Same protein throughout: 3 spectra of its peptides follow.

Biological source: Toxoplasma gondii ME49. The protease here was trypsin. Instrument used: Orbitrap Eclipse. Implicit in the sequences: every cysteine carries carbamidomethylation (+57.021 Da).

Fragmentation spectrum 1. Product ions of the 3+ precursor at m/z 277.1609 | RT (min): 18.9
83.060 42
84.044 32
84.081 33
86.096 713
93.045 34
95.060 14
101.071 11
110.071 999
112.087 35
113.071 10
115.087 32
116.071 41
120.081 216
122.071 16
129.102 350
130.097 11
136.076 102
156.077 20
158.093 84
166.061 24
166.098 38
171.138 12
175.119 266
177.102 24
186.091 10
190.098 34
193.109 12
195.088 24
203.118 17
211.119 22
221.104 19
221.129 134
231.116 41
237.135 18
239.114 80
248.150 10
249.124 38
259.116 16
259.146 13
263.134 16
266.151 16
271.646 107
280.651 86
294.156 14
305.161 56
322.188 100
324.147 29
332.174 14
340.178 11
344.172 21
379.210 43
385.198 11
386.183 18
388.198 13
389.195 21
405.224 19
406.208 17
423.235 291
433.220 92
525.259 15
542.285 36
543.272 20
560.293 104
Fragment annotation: y1 +R = 175.119; y2 +F = 322.188; y3 +T = 423.235; y4 +H = 560.293; y4++ = 280.651; y1-NH3 = 158.093; y2-NH3 = 305.161; y3-H2O = 405.224; y3-NH3 = 406.208; y3-H2O++ = 203.118; y4-H2O = 542.285; y4-NH3 = 543.272; y4-H2O++ = 271.646; internal-HT-CO = 211.119; internal-HT-H2O = 221.104; internal-TF-CO = 221.129; internal-VH = 237.135; internal-HT = 239.114; internal-TF = 249.124; internal-GVH = 294.156; internal-HTF = 386.183; immonium L/I = 86.096; immonium H = 110.071; immonium R-NH3 = 112.087; immonium F = 120.081
Candidates, best first:
1) IGVHTFR	95%

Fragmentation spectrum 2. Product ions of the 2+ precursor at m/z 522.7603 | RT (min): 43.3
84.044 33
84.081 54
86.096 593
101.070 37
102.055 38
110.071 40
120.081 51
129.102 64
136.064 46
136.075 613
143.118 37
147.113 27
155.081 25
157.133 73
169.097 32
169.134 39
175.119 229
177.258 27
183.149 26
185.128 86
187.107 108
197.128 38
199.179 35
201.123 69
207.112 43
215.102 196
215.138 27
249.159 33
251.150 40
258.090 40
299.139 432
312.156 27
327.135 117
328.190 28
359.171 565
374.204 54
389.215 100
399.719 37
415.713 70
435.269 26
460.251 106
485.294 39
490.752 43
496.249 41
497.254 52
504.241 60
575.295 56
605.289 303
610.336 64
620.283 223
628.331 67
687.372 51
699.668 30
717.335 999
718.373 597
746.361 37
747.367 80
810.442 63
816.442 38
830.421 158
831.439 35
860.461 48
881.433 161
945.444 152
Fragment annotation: y1 +R = 175.119; y3 +VD = 389.215; y4 +A = 460.251; y5 +C = 620.283; y6 +P = 717.335; y6++ = 359.171; y7 +L = 830.421; y7++ = 415.713; y8 +D = 945.444; b2 +VD = 215.102; b3 +L = 328.190; a2 = 187.107; internal-PC = 258.090; immonium L/I = 86.096
Candidates, best first:
1) VDLPCAVDR	99%

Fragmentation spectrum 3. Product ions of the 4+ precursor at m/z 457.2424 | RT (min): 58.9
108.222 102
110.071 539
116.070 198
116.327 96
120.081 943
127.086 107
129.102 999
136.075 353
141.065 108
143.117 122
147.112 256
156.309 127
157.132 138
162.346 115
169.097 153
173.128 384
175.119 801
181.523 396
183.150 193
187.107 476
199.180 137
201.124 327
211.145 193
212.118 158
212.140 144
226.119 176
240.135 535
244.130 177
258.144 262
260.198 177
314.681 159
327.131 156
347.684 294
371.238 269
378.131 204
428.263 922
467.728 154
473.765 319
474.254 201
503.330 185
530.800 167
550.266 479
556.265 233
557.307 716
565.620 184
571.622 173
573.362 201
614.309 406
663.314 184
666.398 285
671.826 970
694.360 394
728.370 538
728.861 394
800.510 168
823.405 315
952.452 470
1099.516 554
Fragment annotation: y1 +R = 175.119; y3 +PV = 371.238; y4 +G = 428.263; y5 +E = 557.307; y6 +H = 694.360; y6++ = 347.684; y7 +E = 823.405; y8 +E = 952.452; y9 +F = 1099.516; y9++ = 550.266; y10++ +K = 614.309; y11++ +D = 671.826; y15+++ = 571.622; b3 +IGS = 258.144; b13++ = 728.370; y8-H2O++ = 467.728; y11-NH3++ = 663.314; b3-H2O = 240.135; a2 = 143.117; internal-SL-CO = 173.128; internal-SL = 201.124; internal-DK = 244.130; immonium H = 110.071; immonium F = 120.081
Candidates, best first:
1) IGSLIDKFEEHEGPVR	99%

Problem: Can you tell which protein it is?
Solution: Coatomer protein complex, subunit alpha, putative (TGME49_240650, A0A125YGM1).

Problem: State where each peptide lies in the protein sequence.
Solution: IGSLIDKFEEHEGPVR (43-58), IGVHTFR (293-299), VDLPCAVDR (488-496).

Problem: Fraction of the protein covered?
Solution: Covered residues: 32/1300 (2%).